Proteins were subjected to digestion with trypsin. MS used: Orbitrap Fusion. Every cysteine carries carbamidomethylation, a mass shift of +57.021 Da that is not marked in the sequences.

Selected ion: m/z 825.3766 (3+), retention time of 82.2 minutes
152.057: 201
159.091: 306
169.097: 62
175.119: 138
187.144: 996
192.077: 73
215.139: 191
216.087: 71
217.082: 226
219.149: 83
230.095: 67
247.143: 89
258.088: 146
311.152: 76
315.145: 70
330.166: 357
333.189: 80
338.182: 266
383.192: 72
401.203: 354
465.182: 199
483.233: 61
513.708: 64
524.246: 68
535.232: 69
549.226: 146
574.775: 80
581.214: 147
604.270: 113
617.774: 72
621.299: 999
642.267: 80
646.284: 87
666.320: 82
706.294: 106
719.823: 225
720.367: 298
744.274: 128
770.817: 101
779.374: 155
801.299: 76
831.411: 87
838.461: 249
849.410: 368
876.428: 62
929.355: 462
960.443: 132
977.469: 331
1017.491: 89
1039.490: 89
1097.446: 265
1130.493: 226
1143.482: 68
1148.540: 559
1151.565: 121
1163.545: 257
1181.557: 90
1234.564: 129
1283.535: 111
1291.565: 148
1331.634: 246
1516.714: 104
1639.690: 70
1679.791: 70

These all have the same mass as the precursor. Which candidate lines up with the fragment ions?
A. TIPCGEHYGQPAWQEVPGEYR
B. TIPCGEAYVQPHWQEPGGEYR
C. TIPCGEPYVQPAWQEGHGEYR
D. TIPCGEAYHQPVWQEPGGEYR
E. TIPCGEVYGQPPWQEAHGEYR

Answer: A, TIPCGEHYGQPAWQEVPGEYR.

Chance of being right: 99%
What each peak is: [(159.091, "immonium W"), (169.097, "PA internal"), (175.119, "y1"), (187.144, "a2"), (215.139, "b2"), (230.095, "PC-CO internal"), (258.088, "PC internal"), (311.152, "y5 2+"), (315.145, "WQ internal"), (338.182, "y2"), (383.192, "EVPG internal"), (483.233, "QPAW internal"), (524.246, "y4"), (581.214, "PCGEH internal"), (604.270, "y5-NH3"), (621.299, "y5"), (666.320, "y11 2+"), (720.367, "y6"), (744.274, "PCGEHY internal"), (849.410, "y7"), (960.443, "y8-NH3"), (977.469, "y8"), (1130.493, "y19 2+"), (1143.482, "b10"), (1163.545, "y9"), (1331.634, "y11"), (1516.714, "y13"), (1679.791, "y14")]
Further peaks fit a co-eluting peptide: SELAVPGSQPQMFEK/2 at m/z 824.41, with b2 217.082, b3 330.166, b4 401.203, y6 779.374, y10 1148.540